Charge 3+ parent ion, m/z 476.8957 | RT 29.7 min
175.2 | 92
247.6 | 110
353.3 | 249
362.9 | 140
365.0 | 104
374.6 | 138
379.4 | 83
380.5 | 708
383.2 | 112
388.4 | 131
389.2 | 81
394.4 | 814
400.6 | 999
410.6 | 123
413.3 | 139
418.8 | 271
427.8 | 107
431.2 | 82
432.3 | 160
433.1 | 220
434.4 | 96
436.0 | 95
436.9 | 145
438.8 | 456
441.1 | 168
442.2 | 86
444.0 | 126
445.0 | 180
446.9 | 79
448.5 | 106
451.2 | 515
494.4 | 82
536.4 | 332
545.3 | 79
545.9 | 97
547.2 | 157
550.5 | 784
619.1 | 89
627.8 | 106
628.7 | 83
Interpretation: DDYRRGGDYRR, probable
Modifications: none
Elemental formula: C58H89N23O20
Error: -0.1 ppm
Intensity explained: 29%
Cleavages seen: 4 of 10
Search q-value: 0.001
Precursor neutral mass: 1427.665 Da
Assignments: 175.2 = y(1), 394.4 = b(3) or y(9)-H2O+++, 400.6 = y(9)+++, 438.8 = y(10)+++, 494.4 = y(3), 627.8 = b(10)++

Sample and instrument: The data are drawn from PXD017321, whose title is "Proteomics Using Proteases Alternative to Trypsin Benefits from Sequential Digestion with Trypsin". Material from Schizosaccharomyces pombe OY26 was analysed. Sample conditions: strain: oy26; material: whole cell lysate; extract: in-gel digest with AspN. Digestion: Asp-N. Mass spectrometer LTQ Orbitrap Elite, fragmentation CID. Fragment tolerance: 0.5 m/z.